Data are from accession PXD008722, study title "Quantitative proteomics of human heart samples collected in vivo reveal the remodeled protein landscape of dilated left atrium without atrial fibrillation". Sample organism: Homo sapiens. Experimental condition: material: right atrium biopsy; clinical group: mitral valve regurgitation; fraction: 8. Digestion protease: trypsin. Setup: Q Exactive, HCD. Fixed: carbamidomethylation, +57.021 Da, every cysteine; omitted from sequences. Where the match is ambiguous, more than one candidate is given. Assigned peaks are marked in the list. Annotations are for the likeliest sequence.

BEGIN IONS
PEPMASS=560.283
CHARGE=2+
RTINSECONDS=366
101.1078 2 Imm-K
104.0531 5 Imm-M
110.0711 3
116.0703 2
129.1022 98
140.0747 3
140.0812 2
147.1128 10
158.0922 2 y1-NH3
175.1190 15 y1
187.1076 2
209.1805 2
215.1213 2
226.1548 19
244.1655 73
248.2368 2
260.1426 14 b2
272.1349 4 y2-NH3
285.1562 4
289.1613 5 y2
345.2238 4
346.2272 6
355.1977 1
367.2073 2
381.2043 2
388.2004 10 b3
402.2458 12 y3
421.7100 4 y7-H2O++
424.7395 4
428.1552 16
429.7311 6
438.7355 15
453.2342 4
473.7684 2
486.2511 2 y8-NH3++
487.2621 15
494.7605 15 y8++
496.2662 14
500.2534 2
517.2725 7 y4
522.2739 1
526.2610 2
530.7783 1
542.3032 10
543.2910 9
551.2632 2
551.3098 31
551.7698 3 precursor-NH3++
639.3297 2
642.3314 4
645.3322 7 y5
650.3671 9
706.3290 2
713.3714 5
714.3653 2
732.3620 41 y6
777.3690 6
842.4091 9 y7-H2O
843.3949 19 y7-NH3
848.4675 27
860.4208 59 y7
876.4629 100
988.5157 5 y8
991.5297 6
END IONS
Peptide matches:
1. MKQSQDLNR: firm
Formula: C44H78N16O16S
Cleavages seen: 8 of 8
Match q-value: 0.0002
From protein: Mitochondrial fission regulator 1-like (MTFR1L, Q9H019)
Species: Homo sapiens
Stretches of unproven order: none